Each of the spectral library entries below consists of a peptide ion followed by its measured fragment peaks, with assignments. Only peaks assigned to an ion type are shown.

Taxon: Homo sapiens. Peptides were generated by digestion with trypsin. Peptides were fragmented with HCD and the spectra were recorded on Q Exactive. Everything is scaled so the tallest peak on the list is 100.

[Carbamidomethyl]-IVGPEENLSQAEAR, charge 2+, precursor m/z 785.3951
127.086 = 8% "internal GP-CO"
143.118 = 100% "a1"
155.082 = 12% "internal GP"
158.092 = 5% "y1-NH3"
173.128 = 3% "internal LS-CO"
175.119 = 19% "y1"
199.107 = 8% "internal PE-CO"
201.088 = 2% "internal AE"
201.124 = 9% "internal LS"
227.102 = 13% "internal PE"
242.186 = 69% "a2"
246.156 = 9% "y2"
254.149 = 3% "internal VGP"
270.181 = 10% "b2"
284.124 = 7% "internal GPE"
327.202 = 9% "b3"
446.236 = 2% "y4"
622.296 = 5% "y11 2+"
661.328 = 15% "y6"
774.411 = 7% "y7"
888.452 = 11% "y8"
1017.494 = 11% "y9"
1146.532 = 5% "y10"
1243.591 = 17% "y11"
1300.611 = 54% "y12"
1399.678 = 7% "y13"
Confidence in the match: 85%